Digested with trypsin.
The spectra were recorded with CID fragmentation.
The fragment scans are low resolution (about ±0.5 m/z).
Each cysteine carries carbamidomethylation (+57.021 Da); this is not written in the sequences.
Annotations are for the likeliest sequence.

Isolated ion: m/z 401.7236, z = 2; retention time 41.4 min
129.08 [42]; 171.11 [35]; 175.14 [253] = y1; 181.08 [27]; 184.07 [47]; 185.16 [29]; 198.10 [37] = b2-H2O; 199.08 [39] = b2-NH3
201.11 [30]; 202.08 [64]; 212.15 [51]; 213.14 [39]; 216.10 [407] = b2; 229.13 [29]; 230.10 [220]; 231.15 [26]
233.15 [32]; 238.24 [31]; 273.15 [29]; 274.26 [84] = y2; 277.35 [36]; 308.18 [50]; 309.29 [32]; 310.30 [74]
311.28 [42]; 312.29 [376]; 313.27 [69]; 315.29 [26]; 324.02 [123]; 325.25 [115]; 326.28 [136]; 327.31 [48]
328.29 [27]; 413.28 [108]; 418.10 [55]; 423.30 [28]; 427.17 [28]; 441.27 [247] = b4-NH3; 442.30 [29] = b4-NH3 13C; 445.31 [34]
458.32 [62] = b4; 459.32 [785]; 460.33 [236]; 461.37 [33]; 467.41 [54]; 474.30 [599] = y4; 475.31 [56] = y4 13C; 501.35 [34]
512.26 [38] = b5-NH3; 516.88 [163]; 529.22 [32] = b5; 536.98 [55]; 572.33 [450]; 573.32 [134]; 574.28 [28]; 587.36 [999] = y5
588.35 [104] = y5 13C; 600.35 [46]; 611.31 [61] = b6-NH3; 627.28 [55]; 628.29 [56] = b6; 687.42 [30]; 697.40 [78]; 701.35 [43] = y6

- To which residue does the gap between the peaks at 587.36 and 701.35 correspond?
  Spacing 113.99 -> asparagine (N), residue mass 114.04.

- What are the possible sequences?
  TNLEAVR
ID confidence: confident, 99%

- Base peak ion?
  m/z 587.36 is assigned as y5, that is, the last 5 residues (LEAVR), charge 1+.

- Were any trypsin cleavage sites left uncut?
  The peptide contains none.

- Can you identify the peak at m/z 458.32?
  The m/z 458.32 peak is b4, meaning the first 4 residues (TNLE), charge 1+.